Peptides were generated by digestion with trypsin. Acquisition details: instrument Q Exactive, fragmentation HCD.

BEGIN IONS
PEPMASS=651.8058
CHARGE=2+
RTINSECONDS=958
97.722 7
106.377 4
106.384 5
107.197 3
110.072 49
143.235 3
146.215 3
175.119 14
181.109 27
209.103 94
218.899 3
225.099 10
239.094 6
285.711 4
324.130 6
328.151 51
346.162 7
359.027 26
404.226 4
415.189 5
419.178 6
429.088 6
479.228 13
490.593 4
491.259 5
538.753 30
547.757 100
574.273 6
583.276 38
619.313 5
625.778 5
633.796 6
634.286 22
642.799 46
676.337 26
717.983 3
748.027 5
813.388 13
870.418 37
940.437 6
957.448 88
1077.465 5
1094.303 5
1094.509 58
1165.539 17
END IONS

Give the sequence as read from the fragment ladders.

A precursor at m/z 651.8058 with charge 2+ means a neutral mass of 1301.597 Da.

y ions: C-terminus first, starting mass water plus a proton (19.018):
y1 175.119: +156.101 = R
y3 404.226: +229.107 = a gap that fits Q + T (order open)
y4 491.259: +87.033 = S
y5 619.313: +128.054 = Q
y6 676.337: +57.024 = G
y7 813.388: +137.051 = H
y8 870.418: +57.030 = G
y9 957.448: +87.030 = S
y10 1094.509: +137.061 = H
y11 1165.539: +71.030 = A
Delta (MH+ - last y): 137.07 = H

b-ion series, N-terminus onward, starting at 1.007 (a proton):
b2 209.103: +208.096 = a gap that fits A + H (order open)
b3 346.162: +137.059 = H

What the steps support is HAHSGHGQS<gap 229.107>R; they leave the rest open.

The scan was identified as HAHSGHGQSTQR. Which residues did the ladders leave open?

TQ weighs 229.106, for the gap of 229.107.
Whole peptide: calculated 1301.597 Da, measured 1301.597.

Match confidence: 0.99
Peaks accounted for:
110.072,H immonium
175.119,y1
181.109,a2
209.103,b2
225.099,internal-HS
328.151,b3-H2O
346.162,b3
404.226,y3
419.178,internal-HSGH
479.228,y9++
491.259,y4
538.753,y10-H2O++
547.757,y10++
574.273,y11-H2O++
583.276,y11++
619.313,y5
642.799,p-H2O++
676.337,y6
813.388,y7
870.418,y8
957.448,y9
1094.509,y10
1165.539,y11